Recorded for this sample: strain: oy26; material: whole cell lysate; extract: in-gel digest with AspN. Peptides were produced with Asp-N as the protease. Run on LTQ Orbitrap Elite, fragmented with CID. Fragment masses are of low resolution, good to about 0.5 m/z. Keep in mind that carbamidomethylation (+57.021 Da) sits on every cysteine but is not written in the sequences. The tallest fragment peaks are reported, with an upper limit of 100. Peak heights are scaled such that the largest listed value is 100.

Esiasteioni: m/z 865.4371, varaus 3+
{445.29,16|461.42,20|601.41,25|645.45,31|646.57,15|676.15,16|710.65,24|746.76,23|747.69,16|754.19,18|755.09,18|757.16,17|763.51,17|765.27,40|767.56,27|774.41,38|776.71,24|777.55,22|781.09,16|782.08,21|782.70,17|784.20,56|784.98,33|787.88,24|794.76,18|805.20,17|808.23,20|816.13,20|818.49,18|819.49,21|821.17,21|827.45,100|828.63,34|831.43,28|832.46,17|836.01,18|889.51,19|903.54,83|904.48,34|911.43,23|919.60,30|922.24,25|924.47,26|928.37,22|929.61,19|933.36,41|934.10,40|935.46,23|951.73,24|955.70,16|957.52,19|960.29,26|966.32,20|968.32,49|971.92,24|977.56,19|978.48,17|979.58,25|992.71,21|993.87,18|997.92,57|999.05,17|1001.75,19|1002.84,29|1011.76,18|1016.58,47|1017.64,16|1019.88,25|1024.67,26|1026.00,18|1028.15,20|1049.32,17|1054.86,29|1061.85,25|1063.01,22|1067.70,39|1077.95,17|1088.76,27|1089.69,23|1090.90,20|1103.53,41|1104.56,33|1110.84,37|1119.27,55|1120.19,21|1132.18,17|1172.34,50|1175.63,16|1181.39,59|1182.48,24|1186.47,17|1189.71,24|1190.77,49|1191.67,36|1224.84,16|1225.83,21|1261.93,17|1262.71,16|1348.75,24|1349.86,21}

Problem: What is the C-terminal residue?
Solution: The residue is lysine (K).

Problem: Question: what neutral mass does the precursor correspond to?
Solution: Neutral mass: 2593.289 Da; formula: (m/z − 1.00728) × 3.

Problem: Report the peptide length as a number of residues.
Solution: It has 24 residues.

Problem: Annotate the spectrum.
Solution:
m/z 461.42: y4
m/z 645.45: y6 +AI
m/z 774.41: y7 +E
m/z 903.54: y8 +E
m/z 1016.58: y9 +I
m/z 1103.53: y10 +S
m/z 1190.77: y11 +S
m/z 1348.75: y13 +SA
m/z 710.65: y14²⁺ +A
m/z 754.19: y15²⁺ +S
m/z 933.36: y18²⁺ +CAK
m/z 997.92: y19²⁺ +K
m/z 1119.27: y21²⁺ +NE
m/z 784.20: y22³⁺ +I
m/z 827.45: y23³⁺ +E
m/z 1067.70: b20²⁺
m/z 1181.39: b22²⁺ +KV
m/z 1224.84: b23²⁺ +S
m/z 445.29: b7²⁺ or b12³⁺
m/z 1175.63: b10 or y22²⁺
m/z 646.57: y6 M+1
m/z 904.48: y8 M+1
m/z 1017.64: y9 M+1
m/z 1104.56: y10 M+1
m/z 1191.67: y11 M+1
m/z 1349.86: y13 M+1

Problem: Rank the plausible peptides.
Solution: DEINEKCAKSASASSIEEAIKVSK
Estimated probability: 0.99